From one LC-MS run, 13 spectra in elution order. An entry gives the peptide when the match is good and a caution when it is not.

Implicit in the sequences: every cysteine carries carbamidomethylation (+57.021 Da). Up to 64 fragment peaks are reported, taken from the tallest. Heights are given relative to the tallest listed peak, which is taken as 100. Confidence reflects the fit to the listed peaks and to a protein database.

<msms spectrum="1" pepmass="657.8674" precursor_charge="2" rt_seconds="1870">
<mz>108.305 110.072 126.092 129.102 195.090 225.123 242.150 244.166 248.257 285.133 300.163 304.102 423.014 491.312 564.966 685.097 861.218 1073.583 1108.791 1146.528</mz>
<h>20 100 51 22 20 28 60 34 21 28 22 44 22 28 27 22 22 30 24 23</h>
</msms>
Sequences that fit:
1. LQGSEDGLK[Propionyl]K[Propionyl]K - 0.35
2. none of these - 0.65
Matched peaks: 1073.583 is y9; 242.150 is b2; 129.102 is y1-H2O; 225.123 is b2-NH3

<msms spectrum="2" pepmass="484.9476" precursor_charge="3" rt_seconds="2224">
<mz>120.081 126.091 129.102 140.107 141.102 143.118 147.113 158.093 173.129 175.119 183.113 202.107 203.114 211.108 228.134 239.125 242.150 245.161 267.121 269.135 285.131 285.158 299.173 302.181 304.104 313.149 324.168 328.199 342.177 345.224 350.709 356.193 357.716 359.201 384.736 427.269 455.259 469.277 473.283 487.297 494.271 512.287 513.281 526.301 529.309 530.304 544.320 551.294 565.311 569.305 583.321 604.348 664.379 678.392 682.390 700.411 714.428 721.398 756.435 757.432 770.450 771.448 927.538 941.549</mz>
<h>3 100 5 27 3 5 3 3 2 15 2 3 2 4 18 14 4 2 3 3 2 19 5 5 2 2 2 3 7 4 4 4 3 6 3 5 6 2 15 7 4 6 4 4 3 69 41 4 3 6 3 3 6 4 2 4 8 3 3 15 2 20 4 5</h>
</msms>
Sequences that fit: none found

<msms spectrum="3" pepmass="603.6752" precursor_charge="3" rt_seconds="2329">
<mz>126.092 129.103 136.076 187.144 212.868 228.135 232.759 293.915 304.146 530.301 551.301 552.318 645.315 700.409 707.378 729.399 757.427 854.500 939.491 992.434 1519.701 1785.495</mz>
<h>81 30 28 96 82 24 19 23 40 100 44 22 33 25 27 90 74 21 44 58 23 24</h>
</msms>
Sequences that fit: unknown

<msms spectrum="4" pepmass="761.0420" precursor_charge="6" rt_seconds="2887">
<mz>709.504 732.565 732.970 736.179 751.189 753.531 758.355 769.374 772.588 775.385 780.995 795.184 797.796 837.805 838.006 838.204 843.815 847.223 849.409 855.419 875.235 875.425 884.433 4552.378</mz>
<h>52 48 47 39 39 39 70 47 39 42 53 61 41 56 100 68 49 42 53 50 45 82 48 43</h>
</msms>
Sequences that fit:
1. K[Propionyl]YSNSNVIMHETSQYHVQHLATFIMDK[Propionyl]SEAIASVDDAIR - 0.35
2. none of these - 0.65
Matched peaks: 775.385 is y7; 849.409 is b7; 758.355 is y7-NH3

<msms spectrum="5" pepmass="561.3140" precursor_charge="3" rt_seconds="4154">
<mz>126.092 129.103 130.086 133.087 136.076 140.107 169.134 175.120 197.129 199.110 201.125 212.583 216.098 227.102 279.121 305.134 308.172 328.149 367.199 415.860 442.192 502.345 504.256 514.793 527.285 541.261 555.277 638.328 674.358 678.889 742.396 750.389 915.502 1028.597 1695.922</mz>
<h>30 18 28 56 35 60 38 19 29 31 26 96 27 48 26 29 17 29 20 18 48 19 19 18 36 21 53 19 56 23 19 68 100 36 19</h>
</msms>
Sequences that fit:
1. VPETNILGK[Propionyl]IGHGYK - 0.85
2. none of these - 0.15
Monoisotopic mass: 1680.9199 Da
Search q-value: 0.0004
Residues the ladder does not order: V1-P2, T4-N5, G8-K9, I10-G11, G13-K15
Matched peaks: 367.199 is y3; 504.256 is y4; 674.358 is y6; 915.502 is y8; 1028.597 is y9; 514.793 is y9++; 678.889 is y12++; 197.129 is b2; 541.261 is b5; 129.103 is y1-H2O; 130.086 is y1-NH3; 750.389 is b7-NH3; 169.134 is a2; 308.172 is int. IGH; 328.149 is int. PET; 442.192 is int. PETN; 555.277 is int. PETNI; 136.076 is imm. Y

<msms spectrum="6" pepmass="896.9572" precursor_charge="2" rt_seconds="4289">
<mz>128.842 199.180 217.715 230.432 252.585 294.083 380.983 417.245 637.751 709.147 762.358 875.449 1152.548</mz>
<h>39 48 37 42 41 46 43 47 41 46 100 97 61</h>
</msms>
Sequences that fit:
1. ILAGDK[Acetyl]NYITEDELR with an M+1 precursor - 0.65
2. none of these - 0.35
Matched peaks: 417.245 is y3; 762.358 is y6; 875.449 is y7; 1152.548 is y9; 199.180 is a2

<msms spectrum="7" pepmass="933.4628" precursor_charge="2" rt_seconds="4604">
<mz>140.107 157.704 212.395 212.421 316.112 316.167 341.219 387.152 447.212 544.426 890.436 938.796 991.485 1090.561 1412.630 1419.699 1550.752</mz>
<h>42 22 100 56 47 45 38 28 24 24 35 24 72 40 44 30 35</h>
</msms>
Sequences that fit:
1. MK[Propionyl]METVVTSPMEGTIR - 0.40
2. none of these - 0.60
Matched peaks: 890.436 is y8; 991.485 is y9; 1090.561 is y10; 1419.699 is y13; 1550.752 is y14; 316.167 is b2; 447.212 is b3

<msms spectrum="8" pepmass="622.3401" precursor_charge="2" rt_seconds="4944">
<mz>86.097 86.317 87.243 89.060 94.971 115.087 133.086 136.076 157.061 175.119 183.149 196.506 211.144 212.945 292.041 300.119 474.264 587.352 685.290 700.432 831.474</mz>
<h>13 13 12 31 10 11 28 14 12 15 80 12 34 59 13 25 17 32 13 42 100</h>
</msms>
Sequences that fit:
1. SDPIMLLK[Propionyl]DR - 0.90
Monoisotopic mass: 1242.6642 Da
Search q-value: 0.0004
Residues the ladder does not order: S1-P3, K8-D9
Matched peaks: 175.119 is y1; 474.264 is y3; 587.352 is y4; 700.432 is y5; 831.474 is y6; 300.119 is b3; 183.149 is int. PI-CO; 211.144 is int. PI; 86.097 is imm. L/I

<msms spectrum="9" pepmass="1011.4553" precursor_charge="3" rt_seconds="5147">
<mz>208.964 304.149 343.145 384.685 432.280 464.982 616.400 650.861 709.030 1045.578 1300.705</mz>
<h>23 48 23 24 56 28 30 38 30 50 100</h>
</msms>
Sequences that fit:
1. MTEQPMMCAYCVTEPSAGSDVAAIK[Propionyl]TK - 0.35
2. none of these - 0.65
Matched peaks: 432.280 is y3; 616.400 is y5; 1045.578 is y10; 1300.705 is y13; 650.861 is y13++

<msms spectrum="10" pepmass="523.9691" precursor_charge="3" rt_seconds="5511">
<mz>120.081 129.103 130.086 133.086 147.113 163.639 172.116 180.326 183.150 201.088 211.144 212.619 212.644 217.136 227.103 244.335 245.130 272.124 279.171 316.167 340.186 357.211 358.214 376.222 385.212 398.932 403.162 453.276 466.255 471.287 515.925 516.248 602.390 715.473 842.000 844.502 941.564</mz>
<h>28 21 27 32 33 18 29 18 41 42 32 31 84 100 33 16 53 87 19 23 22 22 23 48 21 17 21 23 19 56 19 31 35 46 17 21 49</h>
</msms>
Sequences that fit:
1. MIAEAIPELK[Propionyl]ASIK - 0.85
2. none of these - 0.15
Monoisotopic mass: 1568.8848 Da
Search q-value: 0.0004
Residues the ladder does not order: M1-I2, E4-A5, K10-I13
Matched peaks: 147.113 is y1; 602.390 is y5; 715.473 is y6; 844.502 is y7; 941.564 is y8; 471.287 is y8++; 245.130 is b2; 316.167 is b3; 516.248 is b5; 129.103 is y1-H2O; 130.086 is y1-NH3; 217.136 is a2; 272.124 is int. AEA; 340.186 is int. IPE

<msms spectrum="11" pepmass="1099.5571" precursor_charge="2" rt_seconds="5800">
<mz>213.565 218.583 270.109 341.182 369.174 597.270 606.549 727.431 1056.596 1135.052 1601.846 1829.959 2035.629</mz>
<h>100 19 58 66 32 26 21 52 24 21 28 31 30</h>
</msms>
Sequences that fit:
1. PDGVPMPDK[Acetyl]YSLEPVAAELK - 0.90
Monoisotopic mass: 2197.0977 Da
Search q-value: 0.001
Residues the ladder does not order: P1-G3, P5-M6, P7-Y10, S11-E13, P14-K20
Matched peaks: 727.431 is y7; 1056.596 is y10; 1601.846 is y14; 1829.959 is y16; 270.109 is b3; 369.174 is b4; 597.270 is b6; 341.182 is a4

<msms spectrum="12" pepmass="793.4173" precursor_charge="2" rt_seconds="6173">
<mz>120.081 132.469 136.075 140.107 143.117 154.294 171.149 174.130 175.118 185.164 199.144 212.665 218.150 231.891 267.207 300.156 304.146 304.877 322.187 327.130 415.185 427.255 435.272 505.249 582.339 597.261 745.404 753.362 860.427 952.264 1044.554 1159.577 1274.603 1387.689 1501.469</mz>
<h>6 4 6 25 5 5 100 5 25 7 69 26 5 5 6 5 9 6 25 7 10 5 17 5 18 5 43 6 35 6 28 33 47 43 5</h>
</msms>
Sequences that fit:
1. VVLDDK[Propionyl]DYFLFR - 0.90
Monoisotopic mass: 1584.8188 Da
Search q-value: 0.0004
Residues the ladder does not order: none
Matched peaks: 175.118 is y1; 322.187 is y2; 435.272 is y3; 582.339 is y4; 745.404 is y5; 860.427 is y6; 1044.554 is y7; 1159.577 is y8; 1274.603 is y9; 1387.689 is y10; 199.144 is b2; 427.255 is b4; 171.149 is a2; 300.156 is int. DK[Propionyl]; 415.185 is int. DDK[Propionyl]; 120.081 is imm. F; 136.075 is imm. Y

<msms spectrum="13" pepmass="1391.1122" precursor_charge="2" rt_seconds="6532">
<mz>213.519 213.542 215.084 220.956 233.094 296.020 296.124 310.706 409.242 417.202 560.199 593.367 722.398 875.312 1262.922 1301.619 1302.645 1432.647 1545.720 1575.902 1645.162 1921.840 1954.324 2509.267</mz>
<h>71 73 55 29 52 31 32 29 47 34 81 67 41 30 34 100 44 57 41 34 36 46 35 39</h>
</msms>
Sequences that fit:
1. MTLSDPSEMDELMSEEAYEK[Propionyl]YVK - 0.40
2. none of these - 0.60
Matched peaks: 409.242 is y3; 593.367 is y4; 722.398 is y5; 1301.619 is y10; 1432.647 is y11; 1545.720 is y12; 233.094 is b2; 215.084 is b2-H2O; 560.199 is int. PSEMD

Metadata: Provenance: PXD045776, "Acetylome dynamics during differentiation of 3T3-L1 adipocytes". Sample from Mus musculus. Sample details: strain: 3T3-L1; material: differentiating adipocyte cells; extract: acetyl-lysine peptide immunoaffinity enrichment. Enzyme used for proteolysis: trypsin. The spectra were recorded on Q Exactive HF.